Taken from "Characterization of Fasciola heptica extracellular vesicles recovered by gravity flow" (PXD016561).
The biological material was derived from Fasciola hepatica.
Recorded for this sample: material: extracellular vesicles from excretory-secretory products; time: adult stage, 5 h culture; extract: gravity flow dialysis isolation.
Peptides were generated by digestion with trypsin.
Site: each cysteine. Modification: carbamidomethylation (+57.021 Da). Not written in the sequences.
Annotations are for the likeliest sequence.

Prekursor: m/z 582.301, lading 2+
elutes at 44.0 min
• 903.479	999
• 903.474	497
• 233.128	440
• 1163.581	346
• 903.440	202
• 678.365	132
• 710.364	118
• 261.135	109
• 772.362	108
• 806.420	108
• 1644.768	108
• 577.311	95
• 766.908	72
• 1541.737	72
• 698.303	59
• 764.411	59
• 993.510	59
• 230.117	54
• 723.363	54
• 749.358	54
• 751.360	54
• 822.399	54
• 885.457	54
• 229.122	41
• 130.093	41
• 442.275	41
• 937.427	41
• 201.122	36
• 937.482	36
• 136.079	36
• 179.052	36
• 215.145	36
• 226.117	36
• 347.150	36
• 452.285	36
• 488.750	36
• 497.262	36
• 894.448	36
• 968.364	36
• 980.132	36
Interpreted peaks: y5 (577.311); y6 (678.365); y7 (806.420); y8 (903.474); y8-H2O (885.457); a2 (233.128)
Interpretation: M[Oxidation]IPQTAMVTR
Match confidence: 90%
Other possibilities: none found
Formula: C48H86N14O15S2; Intensity explained: 29%; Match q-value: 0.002; Precursor neutral mass: 1162.587 Da; Stretches of unproven order: M1-I2, A6-R10